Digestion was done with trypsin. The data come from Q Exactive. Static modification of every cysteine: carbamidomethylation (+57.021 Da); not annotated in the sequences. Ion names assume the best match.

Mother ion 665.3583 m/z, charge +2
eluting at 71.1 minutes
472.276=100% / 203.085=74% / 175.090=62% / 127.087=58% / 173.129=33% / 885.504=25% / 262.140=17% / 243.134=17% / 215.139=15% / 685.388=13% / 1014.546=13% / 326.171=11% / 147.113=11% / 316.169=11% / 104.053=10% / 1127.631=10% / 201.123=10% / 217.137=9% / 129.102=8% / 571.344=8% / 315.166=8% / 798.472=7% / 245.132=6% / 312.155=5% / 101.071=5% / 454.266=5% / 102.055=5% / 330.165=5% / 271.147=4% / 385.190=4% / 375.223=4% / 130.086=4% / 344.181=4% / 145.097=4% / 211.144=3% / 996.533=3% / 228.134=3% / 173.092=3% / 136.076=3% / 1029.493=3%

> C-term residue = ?
Lysine, symbol K.

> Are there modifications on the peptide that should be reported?
No, none.

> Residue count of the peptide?
It has 12 residues.

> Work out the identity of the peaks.
102.055	E immonium
104.053	M immonium
129.102	y1-H2O
130.086	y1-NH3
147.113	y1
173.129	int SI-CO
175.090	a2
201.123	int SI
203.085	b2
211.144	int PL
215.139	int LE-CO
217.137	int ML-CO
228.134	int IN
243.134	int LE
245.132	int ML
262.140	y2
312.155	int LES-H2O
315.166	int SIN
316.169	b3
326.171	int PLD
330.165	int LES
375.223	y3
454.266	y4-H2O
472.276	y4
571.344	y5
685.388	y6
798.472	y7
885.504	y8
996.533	y9-H2O
1014.546	y9
1127.631	y10

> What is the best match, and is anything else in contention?
AMLESINVPLDK (confident, 99%)

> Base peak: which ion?
m/z 472.276: y4, the last 4 residues (PLDK), charge 1+.

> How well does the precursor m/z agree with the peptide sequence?
The m/z should be 665.3578 in theory, so the error is +0.8 ppm.